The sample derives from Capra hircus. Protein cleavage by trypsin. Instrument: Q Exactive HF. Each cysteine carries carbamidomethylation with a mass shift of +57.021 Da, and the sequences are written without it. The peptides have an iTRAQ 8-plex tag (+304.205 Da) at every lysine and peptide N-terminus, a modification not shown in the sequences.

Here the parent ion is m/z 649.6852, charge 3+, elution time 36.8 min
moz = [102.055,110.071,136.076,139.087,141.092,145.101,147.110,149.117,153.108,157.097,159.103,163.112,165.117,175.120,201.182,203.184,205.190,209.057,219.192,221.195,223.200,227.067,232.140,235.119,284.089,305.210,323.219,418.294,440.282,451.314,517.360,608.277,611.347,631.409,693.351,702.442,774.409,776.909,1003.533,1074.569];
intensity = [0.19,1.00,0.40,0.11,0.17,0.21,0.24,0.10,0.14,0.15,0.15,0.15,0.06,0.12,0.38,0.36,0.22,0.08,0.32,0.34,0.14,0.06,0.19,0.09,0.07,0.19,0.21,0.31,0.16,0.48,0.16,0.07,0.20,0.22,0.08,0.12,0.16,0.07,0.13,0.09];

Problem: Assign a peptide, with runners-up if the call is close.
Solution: LVNAN[Deamidated]GEAVYCK
Estimated confidence: good

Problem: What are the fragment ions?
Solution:
y1: 451.314
imm. Y: 136.076
b1: 418.294
b3: 631.409
y2: 611.347
imm. E: 102.055
intact tag: 305.210
y3: 774.409
b2: 517.360
b7: 1003.533
b4: 702.442
b8: 1074.569

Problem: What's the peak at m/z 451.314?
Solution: m/z 451.314 corresponds to y1, i.e. the last residue (K), charge 1+.

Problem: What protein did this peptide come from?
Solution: Catalase (CAT, P00432, Bos taurus), residues 222 to 233 (not unique: other genes encoding it, 5).